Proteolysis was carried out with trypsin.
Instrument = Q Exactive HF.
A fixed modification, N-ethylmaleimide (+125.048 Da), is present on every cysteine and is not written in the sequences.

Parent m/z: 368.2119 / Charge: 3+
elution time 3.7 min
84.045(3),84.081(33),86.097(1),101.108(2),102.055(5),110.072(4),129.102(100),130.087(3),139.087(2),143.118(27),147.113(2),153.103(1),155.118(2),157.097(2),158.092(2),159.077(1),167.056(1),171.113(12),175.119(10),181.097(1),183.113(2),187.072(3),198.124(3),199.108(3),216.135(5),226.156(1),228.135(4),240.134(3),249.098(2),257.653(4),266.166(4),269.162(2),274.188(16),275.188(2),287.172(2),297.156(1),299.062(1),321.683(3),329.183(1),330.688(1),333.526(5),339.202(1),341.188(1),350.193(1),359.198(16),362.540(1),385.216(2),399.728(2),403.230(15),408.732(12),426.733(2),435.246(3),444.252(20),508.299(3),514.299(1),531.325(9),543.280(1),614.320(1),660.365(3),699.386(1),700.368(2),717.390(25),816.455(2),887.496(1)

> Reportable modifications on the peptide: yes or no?
The answer is no.

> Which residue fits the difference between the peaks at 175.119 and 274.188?
The step is 99.069; valine (V) has residue mass 99.068 and matches it.

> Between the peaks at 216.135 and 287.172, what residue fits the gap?
The separation is 71.037, consistent with alanine (A) at residue mass 71.037.

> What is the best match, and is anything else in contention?
SKAVGEKEVR, probability 99%

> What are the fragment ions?
175.119 [y1 +R], 274.188 [y2 +V], 403.230 [y3 +E], 531.325 [y4 +K], 266.166 [y4(2+)], 660.365 [y5 +E], 330.688 [y5(2+)], 717.390 [y6 +G], 359.198 [y6(2+)], 816.455 [y7 +V], 408.732 [y7(2+)], 887.496 [y8 +A], 444.252 [y8(2+)], 508.299 [y9(2+) +K], 339.202 [y9(3+)], 216.135 [b2 +SK], 287.172 [b3 +A], 158.092 [y1-17], 385.216 [y3-18], 514.299 [y4-17], 257.653 [y4-17(2+)], 321.683 [y5-18(2+)], 699.386 [y6-18], 700.368 [y6-17], 350.193 [y6-18(2+)], 399.728 [y7-18(2+)], 435.246 [y8-18(2+)], 198.124 [b2-18], 199.108 [b2-17], 269.162 [b3-18], 362.540 [p-17(3+)], 129.102 [int VG-28], 143.118 [int AV-28], 157.097 [int VG], 159.077 [int GE-28], 171.113 [int AV], 187.072 [int GE], 228.135 [int AVG], 84.045 [E-18 immonium], 84.081 [K-17 immonium], 101.108 [K immonium], 102.055 [E immonium]